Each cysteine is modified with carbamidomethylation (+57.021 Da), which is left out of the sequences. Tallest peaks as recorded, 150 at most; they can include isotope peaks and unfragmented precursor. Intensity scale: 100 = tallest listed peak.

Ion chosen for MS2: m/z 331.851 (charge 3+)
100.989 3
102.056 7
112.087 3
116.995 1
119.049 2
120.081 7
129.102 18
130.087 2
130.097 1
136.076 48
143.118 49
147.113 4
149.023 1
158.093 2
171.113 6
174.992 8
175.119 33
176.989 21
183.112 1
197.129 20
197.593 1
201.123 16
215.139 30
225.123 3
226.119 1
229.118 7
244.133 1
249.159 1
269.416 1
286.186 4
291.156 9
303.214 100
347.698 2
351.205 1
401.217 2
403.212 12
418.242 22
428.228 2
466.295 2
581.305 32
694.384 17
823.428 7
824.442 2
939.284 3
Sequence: AVELYDKR
Match probability: 99%
Mods: none
Formula: C44H72N12O14
Monoisotopic mass: 992.5291 Da
Matched intensity: 73%
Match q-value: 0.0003
Observed mass: 992.531 Da
Order taken from the database: A1-V2
Fragment annotation:
| m/z | ion |
|---|---|
| 102.056 | immonium E |
| 112.087 | immonium R-NH3 |
| 136.076 | immonium Y |
| 143.118 | a_2 |
| 158.093 | y_1-NH3 |
| 171.113 | b_2 |
| 175.119 | y_1 |
| 201.123 | internal-VE-CO |
| 229.118 | internal-VE |
| 286.186 | y_2-NH3 |
| 291.156 | y_4++ |
| 303.214 | y_2 |
| 347.698 | y_5++ |
| 401.217 | y_3-NH3 |
| 403.212 | y_6-H2O++ |
| 418.242 | y_3 |
| 581.305 | y_4 |
| 694.384 | y_5 |
| 823.428 | y_6 |

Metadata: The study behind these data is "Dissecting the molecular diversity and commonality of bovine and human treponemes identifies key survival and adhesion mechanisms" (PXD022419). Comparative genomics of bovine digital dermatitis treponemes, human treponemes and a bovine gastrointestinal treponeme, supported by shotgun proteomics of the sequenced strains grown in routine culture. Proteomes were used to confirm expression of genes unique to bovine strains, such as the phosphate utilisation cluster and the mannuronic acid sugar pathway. Sample details: organism: Treponema pedis; material: cell pellet. Peptides were produced with trypsin as the protease. Instrument used: Q Exactive.